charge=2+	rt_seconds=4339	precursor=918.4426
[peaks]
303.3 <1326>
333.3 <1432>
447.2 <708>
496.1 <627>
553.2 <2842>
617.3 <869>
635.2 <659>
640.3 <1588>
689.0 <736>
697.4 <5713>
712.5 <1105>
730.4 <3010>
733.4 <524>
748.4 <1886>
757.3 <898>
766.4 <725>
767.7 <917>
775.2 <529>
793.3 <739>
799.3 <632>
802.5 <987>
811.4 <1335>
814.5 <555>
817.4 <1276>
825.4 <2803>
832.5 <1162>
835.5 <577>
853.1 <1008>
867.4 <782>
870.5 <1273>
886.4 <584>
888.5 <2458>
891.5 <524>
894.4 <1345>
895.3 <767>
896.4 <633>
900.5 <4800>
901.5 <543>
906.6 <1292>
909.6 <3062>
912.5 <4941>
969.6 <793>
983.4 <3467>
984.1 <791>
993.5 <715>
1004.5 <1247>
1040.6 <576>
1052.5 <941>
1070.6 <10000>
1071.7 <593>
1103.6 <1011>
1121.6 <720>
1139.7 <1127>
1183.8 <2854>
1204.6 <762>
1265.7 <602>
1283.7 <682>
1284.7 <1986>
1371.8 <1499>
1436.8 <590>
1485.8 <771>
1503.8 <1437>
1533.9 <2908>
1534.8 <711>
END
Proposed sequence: TLSYSTLSASQGSGYGTR
Probability: 0.99
Other contenders: none in contention
Modifications: none; Calculated mass: 1834.8697 Da; Matched intensity: 62%; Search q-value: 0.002; From protein: CRE-TAG-53 protein (PAPYR_2922, A0ABQ8UND7); Taxon: Paratrimastix pyriformis; Residues whose order the peaks leave open: T1-L2, S3-Y4, G14-Y15, G16-R18
Peak labels: y_3 at 333.3; y_5 at 553.2; y_6 at 640.3; y_7 at 697.4; y_8 at 825.4; y_9 at 912.5; y_10 at 983.4; y_11 at 1070.6; y_12 at 1183.8; y_13 at 1284.7; y_14 at 1371.8; y_16^2+ at 811.4; b_7 at 766.4; b_11 at 1139.7; b_13 at 1283.7; b_15 at 1503.8; y_9-18 at 894.4; y_11-18 at 1052.5; y_16-18^2+ at 802.5; b_4-18 at 447.2; b_6-18 at 635.2; b_7-18 at 748.4; b_8-18 at 835.5; b_9-18 at 906.6; b_10-18 at 993.5; b_11-18 at 1121.6; b_13-18 at 1265.7; b_15-18 at 1485.8; p-18^2+ at 909.6; y_9-18 13C at 895.3; y_11 13C at 1071.7

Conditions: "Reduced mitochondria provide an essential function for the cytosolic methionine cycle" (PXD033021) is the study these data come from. The sample was obtained from Paratrimastix pyriformis. Recorded for this sample: material: cells; tmt channels: differential centrifugation subcellular fractions (LOPIT). The digestion used trypsin. Setup: Orbitrap Fusion, CID. Low-resolution MS/MS; allow 0.5 m/z on fragment masses.